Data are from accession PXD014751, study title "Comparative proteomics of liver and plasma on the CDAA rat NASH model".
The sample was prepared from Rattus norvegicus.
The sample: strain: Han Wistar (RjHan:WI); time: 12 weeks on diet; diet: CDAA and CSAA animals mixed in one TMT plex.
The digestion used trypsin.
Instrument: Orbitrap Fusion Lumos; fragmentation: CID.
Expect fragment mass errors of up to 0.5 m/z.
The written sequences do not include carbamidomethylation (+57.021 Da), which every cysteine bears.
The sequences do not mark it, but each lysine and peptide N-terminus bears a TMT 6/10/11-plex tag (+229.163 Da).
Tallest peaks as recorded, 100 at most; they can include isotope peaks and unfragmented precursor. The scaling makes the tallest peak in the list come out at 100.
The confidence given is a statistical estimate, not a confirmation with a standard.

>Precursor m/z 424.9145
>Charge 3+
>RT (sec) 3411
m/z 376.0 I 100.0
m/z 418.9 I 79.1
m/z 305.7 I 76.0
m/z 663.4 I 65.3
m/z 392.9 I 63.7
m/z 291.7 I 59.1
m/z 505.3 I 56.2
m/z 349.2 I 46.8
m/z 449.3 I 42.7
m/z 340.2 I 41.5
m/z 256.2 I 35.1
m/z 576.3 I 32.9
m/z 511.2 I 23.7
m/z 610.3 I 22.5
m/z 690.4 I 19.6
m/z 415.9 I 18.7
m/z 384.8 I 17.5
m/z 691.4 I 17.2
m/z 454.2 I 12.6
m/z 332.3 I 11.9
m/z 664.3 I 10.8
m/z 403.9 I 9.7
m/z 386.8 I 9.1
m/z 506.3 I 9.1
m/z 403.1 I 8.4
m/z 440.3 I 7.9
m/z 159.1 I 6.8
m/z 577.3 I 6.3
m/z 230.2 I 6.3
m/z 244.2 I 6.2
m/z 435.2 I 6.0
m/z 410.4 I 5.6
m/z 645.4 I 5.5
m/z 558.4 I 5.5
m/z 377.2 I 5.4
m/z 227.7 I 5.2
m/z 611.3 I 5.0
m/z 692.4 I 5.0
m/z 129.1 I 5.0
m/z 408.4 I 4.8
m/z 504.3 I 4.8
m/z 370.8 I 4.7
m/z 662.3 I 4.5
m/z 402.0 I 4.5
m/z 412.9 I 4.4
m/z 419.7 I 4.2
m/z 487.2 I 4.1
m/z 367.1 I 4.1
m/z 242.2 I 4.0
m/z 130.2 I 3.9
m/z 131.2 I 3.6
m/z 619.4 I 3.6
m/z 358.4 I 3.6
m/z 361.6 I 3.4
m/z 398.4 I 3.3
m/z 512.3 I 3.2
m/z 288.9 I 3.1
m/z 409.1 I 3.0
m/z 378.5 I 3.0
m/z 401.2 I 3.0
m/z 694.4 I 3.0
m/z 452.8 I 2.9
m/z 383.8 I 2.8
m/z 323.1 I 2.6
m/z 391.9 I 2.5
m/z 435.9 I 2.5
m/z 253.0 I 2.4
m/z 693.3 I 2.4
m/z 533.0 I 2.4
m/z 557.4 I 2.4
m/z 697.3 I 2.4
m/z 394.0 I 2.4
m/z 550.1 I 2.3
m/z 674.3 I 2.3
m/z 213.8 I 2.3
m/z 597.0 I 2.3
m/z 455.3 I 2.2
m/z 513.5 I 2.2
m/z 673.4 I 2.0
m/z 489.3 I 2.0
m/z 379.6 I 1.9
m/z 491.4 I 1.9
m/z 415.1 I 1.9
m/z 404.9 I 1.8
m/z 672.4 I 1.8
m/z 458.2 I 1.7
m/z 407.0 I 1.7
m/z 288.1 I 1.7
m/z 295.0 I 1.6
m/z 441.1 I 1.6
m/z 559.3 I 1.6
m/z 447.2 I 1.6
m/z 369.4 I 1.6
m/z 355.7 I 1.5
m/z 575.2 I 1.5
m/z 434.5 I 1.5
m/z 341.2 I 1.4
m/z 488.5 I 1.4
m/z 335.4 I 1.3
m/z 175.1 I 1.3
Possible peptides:
1. SHGVSAEK | near certain, 99%
Modifications: only the fixed ones; Monoisotopic mass: 1271.7239 Da; Intensity explained: 54%; Cleavages seen: 6 of 7
Explained peaks: {"505.3": "y2", "576.3": "y3", "663.4": "y4", "332.3": "y4^2", "454.2": "b2", "511.2": "b3", "256.2": "b3^2", "610.3": "b4", "305.7": "b4^2", "697.3": "b5", "349.2": "b5^2", "384.8": "b6^2", "449.3": "b7^2", "487.2": "y2-18", "558.4": "y3-18", "340.2": "b5-18^2", "418.9": "parent-18^3", "455.3": "b2+i", "506.3": "y2+i", "512.3": "b3+i", "559.3": "y3-18+i", "577.3": "y3+i", "611.3": "b4+i", "664.3": "y4+i"}